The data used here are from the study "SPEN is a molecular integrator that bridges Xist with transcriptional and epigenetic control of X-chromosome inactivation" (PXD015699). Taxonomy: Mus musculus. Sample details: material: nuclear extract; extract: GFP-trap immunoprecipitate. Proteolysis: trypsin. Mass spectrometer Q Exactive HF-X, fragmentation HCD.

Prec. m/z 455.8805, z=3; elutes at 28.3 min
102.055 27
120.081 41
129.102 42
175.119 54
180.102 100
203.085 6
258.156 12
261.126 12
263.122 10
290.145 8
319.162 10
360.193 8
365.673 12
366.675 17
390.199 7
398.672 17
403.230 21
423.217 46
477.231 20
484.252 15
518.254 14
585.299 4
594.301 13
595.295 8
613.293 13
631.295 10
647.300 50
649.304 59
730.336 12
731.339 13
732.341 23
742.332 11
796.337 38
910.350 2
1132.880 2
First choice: RTPEEEFSAGDK, probability 99%
Modifications: none
Precursor error: -0.8 ppm
Share of listed intensity explained: 27%
Cleavages seen: 7 of 11
Species: Mus musculus
Neutral mass: 1364.620 Da
Order not shown by the fragments: R1-T2, P3-E4, G10-K12
Identified fragments: 129.102 -> y1-H2O, 120.081 -> immonium F, 102.055 -> immonium E, 477.231 -> y5, 484.252 -> b4, 613.293 -> b5, 258.156 -> b2, 742.332 -> b6, 319.162 -> y3, 390.199 -> y4, 585.299 -> a5